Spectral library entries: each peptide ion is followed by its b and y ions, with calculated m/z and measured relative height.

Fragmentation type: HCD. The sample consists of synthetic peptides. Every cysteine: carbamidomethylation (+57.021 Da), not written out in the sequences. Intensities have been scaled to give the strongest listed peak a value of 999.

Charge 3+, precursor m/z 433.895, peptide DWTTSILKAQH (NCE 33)
156.077 <999> "y_1"
242.137 <27> "y_4++"
284.135 <57> "y_2"
298.679 <82> "y_5++"
302.114 <222> "b_2"
355.172 <288> "y_3"
355.221 <93> "y_6++"
398.737 <294> "y_7++"
403.161 <14> "b_3"
449.261 <244> "y_8++"
473.256 <24> "b_8++"
483.267 <317> "y_4"
499.785 <295> "y_9++"
596.352 <339> "y_5"
709.436 <93> "y_6"
796.468 <223> "y_7"
897.515 <18> "y_8"

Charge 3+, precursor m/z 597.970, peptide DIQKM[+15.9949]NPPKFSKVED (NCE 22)
134.045 <187> "y_1"
229.118 <586> "b_2"
263.087 <326> "y_2"
357.177 <188> "b_3"
523.779 <776> "y_9++"
654.319 <558> "y_11++"
715.877 <508> "b_12++"
718.366 <999> "y_12++"
746.350 <451> "b_6"
765.411 <956> "b_13++"
782.395 <986> "y_13++"

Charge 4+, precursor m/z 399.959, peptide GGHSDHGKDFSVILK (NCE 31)
115.050 <46> "b_2"
147.113 <999> "y_1"
187.144 <58> "y_3++"
236.678 <32> "y_4++"
252.109 <187> "b_3"
260.197 <894> "y_2"
296.117 <109> "b_6++"
324.628 <27> "b_7++"
336.203 <43> "y_9+++"
339.141 <51> "b_4"
346.818 <41> "b_10+++"
373.281 <605> "y_3"
375.828 <40> "b_11+++"
388.675 <43> "b_8++"
411.242 <125> "y_7++"
446.189 <160> "b_9++"
454.168 <98> "b_5"
472.349 <205> "y_4"
494.928 <44> "y_13+++"
519.723 <89> "b_10++"
559.381 <94> "y_5"
563.239 <390> "b_11++"
591.227 <92> "b_6"
612.773 <135> "b_12++"
891.370 <32> "b_9"

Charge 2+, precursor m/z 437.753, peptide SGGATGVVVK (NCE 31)
145.061 <858> "b_2"
147.113 <364> "y_1"
202.082 <999> "b_3"
246.181 <384> "y_2"
273.119 <149> "b_4"
301.697 <94> "y_6++"
337.216 <14> "y_7++"
345.250 <338> "y_3"
431.188 <14> "b_6"
444.318 <83> "y_4"
501.340 <591> "y_5"
530.257 <20> "b_7"
602.387 <961> "y_6"
629.325 <16> "b_8"
673.424 <274> "y_7"
730.446 <727> "y_8"
787.467 <369> "y_9"

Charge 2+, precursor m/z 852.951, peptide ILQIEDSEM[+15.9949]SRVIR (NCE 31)
175.119 <848> "y_1"
227.175 <214> "b_2"
288.203 <61> "y_2"
355.234 <606> "b_3"
387.271 <68> "y_3"
468.318 <67> "b_4"
497.261 <999> "y_8++"
554.774 <212> "y_9++"
597.361 <52> "b_5"
712.388 <119> "b_6"
739.867 <134> "y_12++"
796.409 <43> "y_13++"
993.515 <65> "y_8"
1530.783 <56> "b_13"

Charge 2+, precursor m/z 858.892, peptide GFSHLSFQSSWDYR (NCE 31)
175.119 <294> "y_1"
338.182 <852> "y_2"
429.188 <380> "b_4"
542.272 <217> "b_5"
629.304 <58> "b_6"
713.331 <107> "y_11++"
726.321 <73> "y_5"
756.847 <97> "y_12++"
813.353 <250> "y_6"
941.411 <245> "y_7"
1088.480 <317> "y_8"
1175.512 <999> "y_9"
1288.596 <575> "y_10"

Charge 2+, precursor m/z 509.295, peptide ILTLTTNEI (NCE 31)
132.102 <999> "y_1"
227.175 <594> "b_2"
328.223 <386> "b_3"
375.187 <60> "y_3"
542.355 <75> "b_5"
757.445 <71> "b_7"
886.488 <101> "b_8"

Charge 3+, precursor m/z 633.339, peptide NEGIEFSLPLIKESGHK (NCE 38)
147.113 <98> "y_1"
244.093 <921> "b_2"
284.172 <98> "y_2"
301.114 <478> "b_3"
341.193 <56> "y_3"
399.727 <21> "y_7++"
414.198 <45> "b_4"
428.225 <227> "y_4"
456.269 <31> "y_8++"
504.795 <436> "y_9++"
557.268 <282> "y_5"
561.338 <55> "y_10++"
604.854 <30> "y_11++"
678.388 <56> "y_12++"
685.363 <369> "y_6"
742.909 <9> "y_13++"
798.447 <303> "y_7"
799.451 <88> "y_14++"
911.531 <138> "y_8"
1008.584 <999> "y_9"
1121.668 <67> "y_10"
1208.700 <111> "y_11"
1355.768 <38> "y_12"

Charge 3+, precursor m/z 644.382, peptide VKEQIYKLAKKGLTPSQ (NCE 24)
147.076 <395> "y_1"
228.171 <197> "b_2"
234.108 <137> "y_2"
331.161 <443> "y_3"
357.213 <68> "b_3"
432.209 <72> "y_4"
465.274 <22> "y_9++"
485.272 <13> "b_4"
501.803 <37> "b_8++"
521.816 <49> "y_10++"
537.321 <24> "b_9++"
585.864 <15> "y_11++"
598.356 <38> "b_5"
601.369 <56> "b_10++"
602.314 <19> "y_6"
665.416 <43> "b_11++"
667.396 <35> "y_12++"
693.927 <15> "b_12++"
723.938 <70> "y_13++"
730.409 <37> "y_7"
750.469 <116> "b_13++"
761.419 <30> "b_6"
787.967 <148> "y_14++"
800.993 <614> "b_14++"
849.519 <58> "b_15++"
852.488 <999> "y_15++"
858.504 <46> "y_8"
889.514 <43> "b_7"
893.035 <479> "b_16++"
916.536 <81> "y_16++"
929.541 <60> "y_9"
1002.598 <17> "b_8"
1042.625 <23> "y_10"

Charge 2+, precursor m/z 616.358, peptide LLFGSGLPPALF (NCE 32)
166.086 <999> "y_1"
227.175 <366> "b_2"
279.170 <563> "y_2"
374.244 <128> "b_3"
447.260 <106> "y_4"
544.313 <763> "y_5"
575.319 <456> "b_6"
688.403 <599> "b_7"
785.456 <94> "b_8"
953.545 <509> "b_10"
1066.630 <140> "b_11"

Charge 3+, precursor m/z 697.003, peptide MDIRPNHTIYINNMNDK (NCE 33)
147.113 <207> "y_1"
247.075 <86> "b_2"
262.140 <286> "y_2"
376.183 <297> "y_3"
424.700 <33> "y_7++"
432.711 <579> "b_7++"
483.235 <999> "b_8++"
506.232 <37> "y_8++"
507.223 <201> "y_4"
516.260 <101> "b_4"
539.777 <317> "b_9++"
621.308 <298> "b_10++"
677.850 <62> "b_11++"
727.356 <475> "b_6"
734.872 <131> "b_12++"
735.309 <542> "y_6"
787.375 <28> "y_13++"
791.893 <81> "b_13++"
848.393 <511> "y_7"
857.414 <37> "b_14++"
864.414 <265> "b_7"
865.426 <147> "y_14++"
921.968 <60> "y_15++"
965.462 <70> "b_8"
979.481 <68> "y_16++"
1011.456 <933> "y_8"
1078.546 <71> "b_9"
1124.541 <315> "y_9"
1225.588 <85> "y_10"

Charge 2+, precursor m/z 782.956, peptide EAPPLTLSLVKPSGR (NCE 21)
201.087 <13> "b_2"
416.225 <51> "y_4"
544.320 <36> "y_5"
609.324 <17> "b_6"
643.389 <24> "y_6"
682.917 <999> "y_13++"
718.435 <44> "y_14++"
722.408 <17> "b_7"
843.505 <36> "y_8"
922.524 <14> "b_9"
956.589 <24> "y_9"
1021.593 <37> "b_10"
1057.636 <30> "y_10"
1149.688 <28> "b_11"
1267.773 <47> "y_12"

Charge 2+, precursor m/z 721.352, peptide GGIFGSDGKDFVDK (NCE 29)
115.050 <4> "b_2"
147.113 <183> "y_1"
228.134 <554> "b_3"
262.140 <380> "y_2"
361.208 <78> "y_3"
375.203 <59> "b_4"
404.714 <7> "y_7++"
432.224 <29> "b_5"
462.227 <20> "y_8++"
505.743 <73> "y_9++"
508.277 <183> "y_4"
519.256 <7> "b_6"
534.254 <260> "y_10++"
607.788 <999> "y_11++"
623.304 <127> "y_5"
634.283 <26> "b_7"
664.330 <105> "y_12++"
692.841 <57> "y_13++"
751.398 <38> "y_6"
808.420 <248> "y_7"
819.400 <17> "b_9"
923.447 <163> "y_8"
934.427 <99> "b_10"
1010.479 <225> "y_9"
1067.500 <809> "y_10"
1081.495 <75> "b_11"
1180.563 <102> "b_12"
1214.569 <381> "y_11"
1295.590 <93> "b_13"